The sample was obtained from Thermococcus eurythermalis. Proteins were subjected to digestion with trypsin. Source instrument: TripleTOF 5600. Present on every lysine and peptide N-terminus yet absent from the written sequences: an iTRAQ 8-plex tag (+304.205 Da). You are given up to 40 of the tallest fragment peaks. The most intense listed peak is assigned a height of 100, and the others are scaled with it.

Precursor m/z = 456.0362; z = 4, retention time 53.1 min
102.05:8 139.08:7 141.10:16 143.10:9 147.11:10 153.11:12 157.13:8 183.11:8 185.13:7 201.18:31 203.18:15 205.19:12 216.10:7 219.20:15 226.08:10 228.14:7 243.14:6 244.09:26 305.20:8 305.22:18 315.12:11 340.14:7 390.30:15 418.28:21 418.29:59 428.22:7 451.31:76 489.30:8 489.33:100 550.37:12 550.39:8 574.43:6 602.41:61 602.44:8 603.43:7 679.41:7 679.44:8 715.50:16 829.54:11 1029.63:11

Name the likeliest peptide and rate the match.
  IALINEALEVK 0.99

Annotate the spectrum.
- imm E, 102.05
- int. AL-CO, 157.13
- int. AL, 185.13
- int. NE-CO, 216.10
- int. NE-H2O, 226.08
- int. IN, 228.14
- int. LE, 243.14
- int. NE, 244.09
- tag ion, 305.22
- a1+, 390.30
- b1+, 418.29
- y1+, 451.31
- b2+, 489.33
- y2+, 550.39
- a3+, 574.43
- b3+, 602.41
- y3+, 679.44
- b4+, 715.50
- b5+, 829.54
- b7+, 1029.63

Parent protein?
Thermosome subunit (TEU_07875, A0A097QUV3), residues 239 to 249; it is shared, with other genes numbering 1.

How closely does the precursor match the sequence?
The error is -4.1 ppm relative to the theoretical m/z of 456.0381.

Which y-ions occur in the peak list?
y1, y2 and y3.